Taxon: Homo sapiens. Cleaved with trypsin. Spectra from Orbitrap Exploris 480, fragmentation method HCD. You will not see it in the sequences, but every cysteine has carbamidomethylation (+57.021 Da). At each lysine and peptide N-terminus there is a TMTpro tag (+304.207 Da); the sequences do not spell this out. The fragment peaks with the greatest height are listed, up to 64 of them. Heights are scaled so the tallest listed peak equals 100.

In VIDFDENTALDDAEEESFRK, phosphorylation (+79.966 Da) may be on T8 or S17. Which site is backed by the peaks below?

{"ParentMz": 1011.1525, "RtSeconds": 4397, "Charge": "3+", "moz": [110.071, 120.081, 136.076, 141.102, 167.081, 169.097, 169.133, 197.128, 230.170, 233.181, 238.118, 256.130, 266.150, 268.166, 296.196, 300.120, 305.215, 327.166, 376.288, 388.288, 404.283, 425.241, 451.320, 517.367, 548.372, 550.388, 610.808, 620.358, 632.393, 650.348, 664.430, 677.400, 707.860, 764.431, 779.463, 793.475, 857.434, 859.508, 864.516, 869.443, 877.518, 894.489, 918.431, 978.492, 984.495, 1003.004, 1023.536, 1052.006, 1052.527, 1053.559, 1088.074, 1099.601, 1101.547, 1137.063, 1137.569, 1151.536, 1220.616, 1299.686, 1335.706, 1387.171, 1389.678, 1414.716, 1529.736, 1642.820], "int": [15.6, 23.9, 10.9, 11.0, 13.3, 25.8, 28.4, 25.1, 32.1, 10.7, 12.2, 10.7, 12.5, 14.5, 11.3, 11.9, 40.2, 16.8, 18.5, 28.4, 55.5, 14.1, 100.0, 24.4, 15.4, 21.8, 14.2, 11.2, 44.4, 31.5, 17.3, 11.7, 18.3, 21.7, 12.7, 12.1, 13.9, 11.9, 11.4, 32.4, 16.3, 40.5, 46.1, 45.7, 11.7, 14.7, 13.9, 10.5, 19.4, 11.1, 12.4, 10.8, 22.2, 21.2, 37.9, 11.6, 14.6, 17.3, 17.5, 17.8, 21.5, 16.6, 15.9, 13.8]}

Fits T8, not S17: y8++ at 650.348, y9++ at 707.860 and y8 at 1299.686. Localized to T8: VIDFDENT[Phospho]ALDDAEEESFRK.

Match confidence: high
Peak labels: 120.081 -> imm. F, 305.215 -> whole tag, 376.288 -> a1, 404.283 -> b1, 451.320 -> y1, 517.367 -> b2, 632.393 -> b3, 650.348 -> y8++, 707.860 -> y9++, 779.463 -> b4, 857.434 -> y12++, 894.489 -> b5, 978.492 -> parent-H3PO4+++, 1023.536 -> b6, 1099.601 -> y6, 1137.569 -> b7, 1151.536 -> y17-H3PO4++, 1220.616 -> b8-H3PO4, 1299.686 -> y8, 1414.716 -> y9, 1529.736 -> y10, 1642.820 -> y11